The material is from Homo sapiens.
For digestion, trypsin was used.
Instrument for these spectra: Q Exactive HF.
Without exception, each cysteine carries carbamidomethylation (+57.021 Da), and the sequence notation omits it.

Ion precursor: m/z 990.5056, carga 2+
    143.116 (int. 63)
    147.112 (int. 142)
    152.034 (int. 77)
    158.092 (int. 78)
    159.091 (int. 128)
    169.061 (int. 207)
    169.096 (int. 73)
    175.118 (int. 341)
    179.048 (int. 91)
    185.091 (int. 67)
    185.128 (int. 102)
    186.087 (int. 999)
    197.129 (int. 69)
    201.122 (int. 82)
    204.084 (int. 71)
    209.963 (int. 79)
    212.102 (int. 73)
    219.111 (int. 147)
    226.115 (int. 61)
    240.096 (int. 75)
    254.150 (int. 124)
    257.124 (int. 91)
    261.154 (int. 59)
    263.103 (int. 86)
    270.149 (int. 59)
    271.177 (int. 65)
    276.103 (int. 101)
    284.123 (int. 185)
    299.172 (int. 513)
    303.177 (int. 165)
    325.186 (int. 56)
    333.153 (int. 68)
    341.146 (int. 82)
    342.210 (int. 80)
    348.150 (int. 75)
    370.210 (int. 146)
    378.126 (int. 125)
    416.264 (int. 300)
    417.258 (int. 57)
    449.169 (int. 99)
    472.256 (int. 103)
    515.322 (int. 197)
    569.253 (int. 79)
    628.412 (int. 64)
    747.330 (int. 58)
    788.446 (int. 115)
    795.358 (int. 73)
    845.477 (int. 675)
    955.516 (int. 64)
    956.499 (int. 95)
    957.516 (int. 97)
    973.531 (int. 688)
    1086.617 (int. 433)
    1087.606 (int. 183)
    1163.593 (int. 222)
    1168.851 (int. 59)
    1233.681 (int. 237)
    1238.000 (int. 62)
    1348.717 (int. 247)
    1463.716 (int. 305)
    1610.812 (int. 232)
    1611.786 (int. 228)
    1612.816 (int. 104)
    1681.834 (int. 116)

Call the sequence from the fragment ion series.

The precursor m/z of 990.5056 at charge 2+ translates to a neutral mass of 1978.997 Da.

y series read C-terminus first; origin at water plus a proton (19.018):
y1 175.118: +156.100 = R
y2 303.177: +128.059 = Q
y3 416.264: +113.087 = L/I
y4 515.322: +99.058 = V
y5 628.412: +113.090 = L/I
y6 788.446: +160.034 = C(+57.02)
y7 845.477: +57.031 = G
y8 973.531: +128.054 = Q
y9 1086.617: +113.086 = L/I
y10 1233.681: +147.064 = F
y11 1348.717: +115.036 = D
y13 1610.812: +262.095 = a gap (could be D + F, or M + M, in either order)
y14 1681.834: +71.022 = A
Remaining mass between the last y ion and MH+: 298.17 = a gap, left open

b ions read from the N-terminal end; the starting point is a proton (1.007):
b2 186.087: +185.080 = a gap (could be A + N, or G + Q, in either order)
b3 299.172: +113.085 = L/I
b4 370.210: +71.038 = A
b? 747.330: +377.120 = a gap, left open

These steps get as far as {185.080}LA{262.095}DFLQGCLVLQR, leaving the gaps open. Each L may be isoleucine.

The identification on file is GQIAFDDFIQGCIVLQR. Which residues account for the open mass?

185.080: GQ, 185.080 by calculation
262.095: FD, 262.095 by calculation
Peptide mass: 1978.993 Da (calculated).

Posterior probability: 99%
Peak assignments:
175.118 → y1
303.177 → y2
416.264 → y3
515.322 → y4
628.412 → y5
788.446 → y6
845.477 → y7
973.531 → y8
1086.617 → y9
1233.681 → y10
1348.717 → y11
1463.716 → y12
1610.812 → y13
1681.834 → y14
186.087 → b2
299.172 → b3
370.210 → b4
747.330 → b7
956.499 → y8-17
169.061 → b2-17
158.092 → a2
271.177 → a3
185.128 → internal IA
219.111 → internal AF
263.103 → internal FD
449.169 → internal AFDD